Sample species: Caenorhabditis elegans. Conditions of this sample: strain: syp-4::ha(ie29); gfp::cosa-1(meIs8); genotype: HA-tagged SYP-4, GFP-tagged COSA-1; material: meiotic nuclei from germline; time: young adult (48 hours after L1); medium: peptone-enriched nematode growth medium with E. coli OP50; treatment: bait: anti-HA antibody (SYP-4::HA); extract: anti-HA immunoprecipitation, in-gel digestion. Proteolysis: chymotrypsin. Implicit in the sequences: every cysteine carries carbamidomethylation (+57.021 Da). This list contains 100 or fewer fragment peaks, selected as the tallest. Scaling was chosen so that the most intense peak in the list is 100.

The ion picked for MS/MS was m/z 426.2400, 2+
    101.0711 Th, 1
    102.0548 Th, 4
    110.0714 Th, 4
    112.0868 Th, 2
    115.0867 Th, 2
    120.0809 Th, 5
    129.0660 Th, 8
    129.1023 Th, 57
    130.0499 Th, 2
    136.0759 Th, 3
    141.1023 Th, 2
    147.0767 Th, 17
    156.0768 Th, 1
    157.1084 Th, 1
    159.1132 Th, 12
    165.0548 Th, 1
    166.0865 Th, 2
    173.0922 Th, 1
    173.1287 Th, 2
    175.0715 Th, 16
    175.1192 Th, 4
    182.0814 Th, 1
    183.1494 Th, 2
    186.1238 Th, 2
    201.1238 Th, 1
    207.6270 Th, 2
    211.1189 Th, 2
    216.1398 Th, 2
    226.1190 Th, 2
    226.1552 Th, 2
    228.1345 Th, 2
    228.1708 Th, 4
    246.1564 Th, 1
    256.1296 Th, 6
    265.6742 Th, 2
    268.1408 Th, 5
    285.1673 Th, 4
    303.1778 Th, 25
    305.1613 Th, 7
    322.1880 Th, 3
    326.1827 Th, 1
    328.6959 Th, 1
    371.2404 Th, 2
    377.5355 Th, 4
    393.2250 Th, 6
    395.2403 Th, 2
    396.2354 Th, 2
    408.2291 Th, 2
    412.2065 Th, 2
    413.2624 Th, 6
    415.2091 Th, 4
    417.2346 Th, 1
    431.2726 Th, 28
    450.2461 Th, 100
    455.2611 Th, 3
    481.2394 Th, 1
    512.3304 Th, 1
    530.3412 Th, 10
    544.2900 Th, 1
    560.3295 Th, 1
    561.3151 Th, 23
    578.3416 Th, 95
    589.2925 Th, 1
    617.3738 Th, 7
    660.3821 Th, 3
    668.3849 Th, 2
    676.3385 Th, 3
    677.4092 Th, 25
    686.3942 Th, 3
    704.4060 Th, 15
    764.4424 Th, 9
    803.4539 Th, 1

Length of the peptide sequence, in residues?
8 residues.

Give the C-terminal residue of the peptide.
F, phenylalanine.

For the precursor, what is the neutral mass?
850.465 Da, found by subtracting 1.00728 from the m/z and multiplying the difference by 2.

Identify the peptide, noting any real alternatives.
1. SSVKGARF | 0.99

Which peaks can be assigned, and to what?
y1+ 166.0865; y2+ 322.1880; y3+ 393.2250; y4+ 450.2461; y5+ 578.3416; y6+ 677.4092; y7+ 764.4424; b2+ 175.0715; b7+ 686.3942; y2-NH3+ 305.1613; y5-NH3+ 561.3151; y6-NH3+ 660.3821; b3-H2O+ 256.1296; b7-H2O+ 668.3849; a2+ 147.0767; prec-H2O++ 417.2346; int. GA-CO 101.0711; int. GA 129.0660; int. KG 186.1238; int. VK 228.1708; int. GAR 285.1673; int. KGAR 413.2624; Imm-R-NH3 112.0868; Imm-F 120.0809

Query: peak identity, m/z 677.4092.
m/z 677.4092 is assigned as y6+, that is, the last 6 residues (VKGARF), charge 1+.

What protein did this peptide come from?
Propionyl-CoA carboxylase beta chain, mitochondrial (pccb-1, Q20676), residues 366 to 373.